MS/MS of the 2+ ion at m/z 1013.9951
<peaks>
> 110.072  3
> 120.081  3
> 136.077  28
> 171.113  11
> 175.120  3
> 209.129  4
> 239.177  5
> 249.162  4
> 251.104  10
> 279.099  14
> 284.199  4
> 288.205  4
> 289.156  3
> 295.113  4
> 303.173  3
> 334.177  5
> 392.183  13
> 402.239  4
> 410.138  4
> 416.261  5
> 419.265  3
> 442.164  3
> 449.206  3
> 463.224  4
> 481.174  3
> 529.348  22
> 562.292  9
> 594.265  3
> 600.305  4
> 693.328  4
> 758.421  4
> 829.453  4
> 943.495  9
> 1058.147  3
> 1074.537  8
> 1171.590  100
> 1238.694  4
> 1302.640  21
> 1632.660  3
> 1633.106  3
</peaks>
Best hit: VALYDYMPMNANDLQLR (confidence 99%)
PTMs: none
Calculated mass: 2025.9652 Da
Precursor error: +5.1 ppm
Bonds covered: 13 of 16
Protein match: Tyrosine-protein kinase BTK (BTK, Q06187)
Taxon: Homo sapiens
Observed mass: 2025.976 Da
Stretches of unproven order: V1-A2, Y4-D5, N12-D13
Fragment assignments:
mz,ion
136.077,immonium Y
171.113,b2
175.120,y1
251.104,YD-CO internal
279.099,YD internal
284.199,b3
288.205,y2
295.113,YM internal
392.183,LYD internal
410.138,DYM internal
416.261,y3
442.164,YDY internal
463.224,ALYD internal
529.348,y4
562.292,b5
758.421,y6
829.453,y7
943.495,y8
1074.537,y9
1171.590,y10
1302.640,y11

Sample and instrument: The sample was obtained from Homo sapiens. Fragment ions were generated by HCD.